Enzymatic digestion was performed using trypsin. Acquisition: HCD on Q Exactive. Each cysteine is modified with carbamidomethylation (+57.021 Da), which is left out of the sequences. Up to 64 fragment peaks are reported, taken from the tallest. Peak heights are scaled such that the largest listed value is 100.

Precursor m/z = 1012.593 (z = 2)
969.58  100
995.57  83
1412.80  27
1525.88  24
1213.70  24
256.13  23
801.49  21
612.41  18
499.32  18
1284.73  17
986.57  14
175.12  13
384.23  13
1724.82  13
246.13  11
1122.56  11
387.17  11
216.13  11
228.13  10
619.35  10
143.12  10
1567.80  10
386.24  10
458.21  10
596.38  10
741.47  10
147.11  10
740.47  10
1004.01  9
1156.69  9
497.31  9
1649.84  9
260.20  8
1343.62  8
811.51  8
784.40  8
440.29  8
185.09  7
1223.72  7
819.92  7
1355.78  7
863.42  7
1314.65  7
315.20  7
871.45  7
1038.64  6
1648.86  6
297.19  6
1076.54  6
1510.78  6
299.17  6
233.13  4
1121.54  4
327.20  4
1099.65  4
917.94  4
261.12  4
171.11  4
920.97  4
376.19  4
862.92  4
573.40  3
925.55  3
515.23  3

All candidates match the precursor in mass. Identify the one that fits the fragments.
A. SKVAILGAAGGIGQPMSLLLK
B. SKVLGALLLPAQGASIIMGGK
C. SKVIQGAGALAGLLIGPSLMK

SKVAILGAAGGIGQPMSLLLK, choice A.

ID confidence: probable, 90%
Explained peaks: 147.11 [y1]; 260.20 [y2]; 573.40 [y5]; 801.49 [y7]; 986.57 [y9]; 1099.65 [y10]; 1156.69 [y11]; 1213.70 [y12]; 1284.73 [y13]; 1355.78 [y14]; 1412.80 [y15]; 1525.88 [y16]; 216.13 [b2]; 315.20 [b3]; 386.24 [b4]; 499.32 [b5]; 612.41 [b6]; 740.47 [b8]; 811.51 [b9]; 925.55 [b11]; 1038.64 [b12]; 1223.72 [b14]; 297.19 [b3-H2O]; 228.13 [int(GGI)]; 299.17 [int(IGQ)]